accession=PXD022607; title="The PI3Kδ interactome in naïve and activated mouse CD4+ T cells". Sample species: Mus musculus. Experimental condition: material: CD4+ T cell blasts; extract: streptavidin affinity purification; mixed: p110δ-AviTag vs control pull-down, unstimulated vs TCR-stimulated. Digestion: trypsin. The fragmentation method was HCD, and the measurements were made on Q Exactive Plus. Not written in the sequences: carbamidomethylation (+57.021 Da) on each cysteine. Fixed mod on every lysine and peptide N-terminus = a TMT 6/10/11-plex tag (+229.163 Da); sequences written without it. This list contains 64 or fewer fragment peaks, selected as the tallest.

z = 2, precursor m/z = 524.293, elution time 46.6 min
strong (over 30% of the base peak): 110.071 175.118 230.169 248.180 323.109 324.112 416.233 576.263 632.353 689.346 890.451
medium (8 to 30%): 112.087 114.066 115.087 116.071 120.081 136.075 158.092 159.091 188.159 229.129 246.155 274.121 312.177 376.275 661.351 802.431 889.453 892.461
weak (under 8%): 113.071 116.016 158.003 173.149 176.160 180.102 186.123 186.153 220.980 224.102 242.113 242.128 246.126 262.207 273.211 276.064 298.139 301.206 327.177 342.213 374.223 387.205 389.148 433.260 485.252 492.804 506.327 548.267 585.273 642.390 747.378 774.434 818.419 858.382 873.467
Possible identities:
* ADCLIAR | almost certain, 98%
Elemental formula: C41[13C]4H79N12[15N]O13S | Calculated monoisotopic mass: 1046.5746 Da | Intensity explained: 45% | Bonds covered: 6 of 6 | Observed mass: 1046.571 Da | Residues whose order the peaks leave open: none
Explained peaks: 112.087 is imm R-NH3; 158.092 is y1-NH3+; 175.118 is y1+; 229.129 is y2-NH3+; 230.169 is intact tag; 246.155 is y2+; 273.211 is a1+; 301.206 is b1+; 342.213 is y3-NH3+; 387.205 is CLI internal; 389.148 is DCL internal; 416.233 is b2+; 548.267 is a3+; 576.263 is b3+; 632.353 is y5+; 661.351 is a4+; 689.346 is b4+; 747.378 is y6+; 774.434 is a5+; 802.431 is b5+; 873.467 is b6+